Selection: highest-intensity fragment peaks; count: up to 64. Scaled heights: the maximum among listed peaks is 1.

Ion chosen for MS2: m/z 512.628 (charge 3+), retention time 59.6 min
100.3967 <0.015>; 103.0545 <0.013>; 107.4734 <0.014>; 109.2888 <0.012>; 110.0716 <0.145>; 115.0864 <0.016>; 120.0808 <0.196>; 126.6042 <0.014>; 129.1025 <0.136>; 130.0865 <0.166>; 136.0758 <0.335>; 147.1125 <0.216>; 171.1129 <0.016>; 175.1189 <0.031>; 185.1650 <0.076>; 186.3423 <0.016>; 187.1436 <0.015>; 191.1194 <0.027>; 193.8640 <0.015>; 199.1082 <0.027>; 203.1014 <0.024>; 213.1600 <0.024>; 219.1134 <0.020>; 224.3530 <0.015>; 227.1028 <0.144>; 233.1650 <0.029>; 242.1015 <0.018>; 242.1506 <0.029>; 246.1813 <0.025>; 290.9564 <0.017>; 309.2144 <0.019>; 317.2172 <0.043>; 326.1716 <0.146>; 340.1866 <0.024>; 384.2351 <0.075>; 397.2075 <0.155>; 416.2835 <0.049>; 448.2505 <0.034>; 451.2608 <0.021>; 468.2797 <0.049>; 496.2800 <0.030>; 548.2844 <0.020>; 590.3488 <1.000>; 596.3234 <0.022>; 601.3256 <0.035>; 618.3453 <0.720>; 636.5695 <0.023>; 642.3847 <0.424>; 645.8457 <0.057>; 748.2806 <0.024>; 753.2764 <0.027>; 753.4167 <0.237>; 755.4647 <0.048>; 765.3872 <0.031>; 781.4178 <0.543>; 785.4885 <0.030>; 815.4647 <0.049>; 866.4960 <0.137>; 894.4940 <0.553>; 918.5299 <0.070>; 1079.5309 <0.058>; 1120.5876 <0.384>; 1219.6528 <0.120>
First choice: LRNPHYLPEVAVK, 99%
Intensity explained: 86% | Bond coverage: 9 of 12 | Protein match: Dynein axonemal heavy chain 7 (Dhc36C, A0A6H2EJG3) | Residues: 3072-3084 | Order not shown by the fragments: L1-N3, P4-H5
Labelled peaks: 590.35 a5; 618.35 b5; 894.49 b7; 781.42 b6; 642.38 y6; 1120.59 b9; 136.08 immonium Y; 753.42 a6; 147.11 y1; 130.09 y1-NH3; 397.21 int(PEVA); 326.17 int(PEV); 110.07 immonium H; 227.10 int(PE); 866.50 a7; 129.10 y1-H2O; 1219.65 b10; 384.24 b3; 918.53 y8; 645.85 b11++; 416.28 y4; 755.46 y7; 317.22 y3; 601.33 b5-NH3; 496.28 b8++; 199.11 int(PE-CO); 246.18 y2; 340.19 int(LPE); 451.26 y8-NH3++; 171.11 int(VA)

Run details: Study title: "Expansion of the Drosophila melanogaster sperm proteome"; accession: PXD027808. The sample was obtained from Drosophila melanogaster. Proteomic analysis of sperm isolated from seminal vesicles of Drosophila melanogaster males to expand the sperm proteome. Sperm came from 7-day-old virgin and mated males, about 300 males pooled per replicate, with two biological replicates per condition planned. Experimental condition: strain: w1118; material: sperm from seminal vesicles; time: 7 days old; medium: cornmeal medium. enzyme=trypsin. Instrument of acquisition: Q Exactive.